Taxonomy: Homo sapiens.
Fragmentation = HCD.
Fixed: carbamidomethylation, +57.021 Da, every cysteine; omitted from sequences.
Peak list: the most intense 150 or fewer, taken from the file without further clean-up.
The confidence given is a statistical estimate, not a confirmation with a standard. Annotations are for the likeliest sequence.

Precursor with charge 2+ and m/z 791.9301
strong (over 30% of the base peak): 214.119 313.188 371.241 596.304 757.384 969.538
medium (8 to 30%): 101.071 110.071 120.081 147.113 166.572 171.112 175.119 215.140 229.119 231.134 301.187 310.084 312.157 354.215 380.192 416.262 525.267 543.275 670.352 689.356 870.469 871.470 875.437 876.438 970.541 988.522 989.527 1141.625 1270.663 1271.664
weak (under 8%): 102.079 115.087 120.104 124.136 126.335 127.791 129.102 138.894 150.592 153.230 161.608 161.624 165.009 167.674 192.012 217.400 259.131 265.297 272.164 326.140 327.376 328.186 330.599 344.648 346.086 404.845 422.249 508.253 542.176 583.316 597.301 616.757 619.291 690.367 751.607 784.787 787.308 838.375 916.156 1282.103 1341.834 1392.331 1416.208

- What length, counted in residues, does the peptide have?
  Number of residues: 15.

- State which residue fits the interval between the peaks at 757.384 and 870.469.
  Observed 113.085, residue mass 113.084, matched to leucine or isoleucine (L/I).

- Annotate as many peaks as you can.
  int. AV 171.11, y1 175.12, b2 214.12, int. VE 229.12, int. DPV 312.16, b3 313.19, int. VVE 328.19, y3-17 354.22, y3 371.24, b5-18 525.27, b5 543.28, y5 583.32, b6-18 596.30, y6 670.35, y7 757.38, y8 870.47, y8 13C 871.47, y9 969.54, y9 13C 970.54, y11 1141.63, y12 1270.66, y12 13C 1271.66

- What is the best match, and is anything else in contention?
  * [+43.0058]-AVVETAVISSPDPVR [secure]

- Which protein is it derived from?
  Acyl-coenzyme A synthetase ACSM2A, mitochondrial (ACSM2A, Q08AH3), residues 487 to 501 (shared; other genes: 1).

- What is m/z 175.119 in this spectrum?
  m/z 175.119: y1, the last residue (R), charge 1+.

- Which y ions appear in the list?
  y1, y3, y5, y6, y7, y8, y9, y11 and y12.